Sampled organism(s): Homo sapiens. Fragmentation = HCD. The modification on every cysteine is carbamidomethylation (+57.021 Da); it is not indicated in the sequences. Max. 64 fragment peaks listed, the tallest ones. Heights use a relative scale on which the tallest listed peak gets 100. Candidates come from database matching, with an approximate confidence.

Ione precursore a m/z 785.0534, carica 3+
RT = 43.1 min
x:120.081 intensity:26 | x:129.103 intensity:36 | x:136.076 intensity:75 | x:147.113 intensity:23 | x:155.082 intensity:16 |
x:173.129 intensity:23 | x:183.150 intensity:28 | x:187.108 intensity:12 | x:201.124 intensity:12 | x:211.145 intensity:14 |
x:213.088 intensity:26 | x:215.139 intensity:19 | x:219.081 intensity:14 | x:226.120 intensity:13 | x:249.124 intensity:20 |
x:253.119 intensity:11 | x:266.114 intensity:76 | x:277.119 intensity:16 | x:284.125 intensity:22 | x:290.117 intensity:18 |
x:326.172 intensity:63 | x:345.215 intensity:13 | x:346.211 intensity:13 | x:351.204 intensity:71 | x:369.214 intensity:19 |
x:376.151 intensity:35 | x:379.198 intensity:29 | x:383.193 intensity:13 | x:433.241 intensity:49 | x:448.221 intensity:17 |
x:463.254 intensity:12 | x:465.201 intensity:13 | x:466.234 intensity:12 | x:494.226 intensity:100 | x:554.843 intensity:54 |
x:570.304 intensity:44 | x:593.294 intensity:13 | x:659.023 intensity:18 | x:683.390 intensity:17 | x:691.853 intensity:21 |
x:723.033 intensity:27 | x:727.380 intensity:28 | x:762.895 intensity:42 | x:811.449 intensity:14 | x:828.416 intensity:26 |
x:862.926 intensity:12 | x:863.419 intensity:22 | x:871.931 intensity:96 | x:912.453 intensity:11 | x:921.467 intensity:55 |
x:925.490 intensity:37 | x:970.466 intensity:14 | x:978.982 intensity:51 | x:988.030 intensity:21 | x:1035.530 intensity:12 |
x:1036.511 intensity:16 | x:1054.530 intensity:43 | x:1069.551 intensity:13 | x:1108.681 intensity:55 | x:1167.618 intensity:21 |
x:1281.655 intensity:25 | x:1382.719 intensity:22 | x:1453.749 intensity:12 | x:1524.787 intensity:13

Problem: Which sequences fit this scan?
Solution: EGPLDVSMAATNLENQLHSAQK
Certainty: 99%

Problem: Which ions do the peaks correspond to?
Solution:
- 129.103: y1-H2O
- 147.113: y1
- 155.082: internal-GP
- 183.150: internal-PL-CO
- 187.108: internal-VS
- 211.145: internal-PL
- 219.081: internal-SM
- 266.114: b3-H2O
- 284.125: b3
- 290.117: internal-SMA
- 326.172: internal-PLD
- 346.211: y3
- 379.198: b4-H2O
- 383.193: internal-GPLD
- 433.241: y4
- 463.254: y8^2+
- 494.226: b5-H2O
- 570.304: y5
- 593.294: b6-H2O
- 683.390: y6
- 691.853: y12^2+
- 723.033: y20^3+
- 727.380: y13^2+
- 762.895: y14^2+
- 811.449: y7
- 828.416: y15^2+
- 862.926: y16-H2O^2+
- 863.419: y16-NH3^2+
- 871.931: y16^2+
- 912.453: y17-H2O^2+
- 921.467: y17^2+
- 925.490: y8
- 970.466: y18-NH3^2+
- 978.982: y18^2+
- 1035.530: y19^2+
- 1036.511: y9-H2O
- 1054.530: y9
- 1167.618: y10
- 1281.655: y11
- 1382.719: y12
- 1453.749: y13
- 1524.787: y14